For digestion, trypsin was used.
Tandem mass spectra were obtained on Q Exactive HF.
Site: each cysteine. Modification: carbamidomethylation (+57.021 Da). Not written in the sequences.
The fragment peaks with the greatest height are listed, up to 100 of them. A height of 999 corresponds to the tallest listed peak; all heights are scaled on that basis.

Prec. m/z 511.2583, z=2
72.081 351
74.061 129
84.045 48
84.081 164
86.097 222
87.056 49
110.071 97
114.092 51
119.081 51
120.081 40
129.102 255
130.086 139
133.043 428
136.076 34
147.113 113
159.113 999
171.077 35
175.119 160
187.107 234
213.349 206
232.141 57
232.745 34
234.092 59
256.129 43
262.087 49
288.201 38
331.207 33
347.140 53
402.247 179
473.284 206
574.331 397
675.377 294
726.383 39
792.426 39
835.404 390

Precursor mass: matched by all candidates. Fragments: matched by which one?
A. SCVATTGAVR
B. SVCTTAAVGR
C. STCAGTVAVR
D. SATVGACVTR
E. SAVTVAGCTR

The answer is B. For the b and y ions, the match counts are 4 for A, 10 for B, 1 for C, 1 for D and 1 for E.

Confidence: 99%
Peak annotations: 175.119 (y1 +R), 232.141 (y2 +G), 331.207 (y3 +V), 402.247 (y4 +A), 473.284 (y5 +A), 574.331 (y6 +T), 675.377 (y7 +T), 835.404 (y8 +C), 187.107 (b2 +SV), 347.140 (b3 +C), 159.113 (a2), 234.092 (internal-CT-CO), 262.087 (internal-CT), 72.081 (imm V), 74.061 (imm T), 133.043 (imm C(cam))